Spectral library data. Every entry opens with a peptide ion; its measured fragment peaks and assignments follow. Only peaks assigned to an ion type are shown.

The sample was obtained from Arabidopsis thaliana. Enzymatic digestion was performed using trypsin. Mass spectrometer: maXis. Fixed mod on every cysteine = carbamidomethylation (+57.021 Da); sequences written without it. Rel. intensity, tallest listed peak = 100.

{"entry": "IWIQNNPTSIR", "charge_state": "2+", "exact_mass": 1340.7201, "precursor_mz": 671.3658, "ms2": [[929.478,100,"y(8)"],[801.420,91,"y(7)"],[1042.556,86,"y(9)"],[300.172,81,"b(2)"],[573.333,72,"y(5)"],[175.118,33,"y(1)"],[912.449,30,"y(8)-NH3"],[272.175,28,"a(2)"],[606.311,15,"y(10)-NH3²⁺"],[476.285,15,"y(4)"],[783.405,12,"y(7)-H2O"]]}
Confidence: high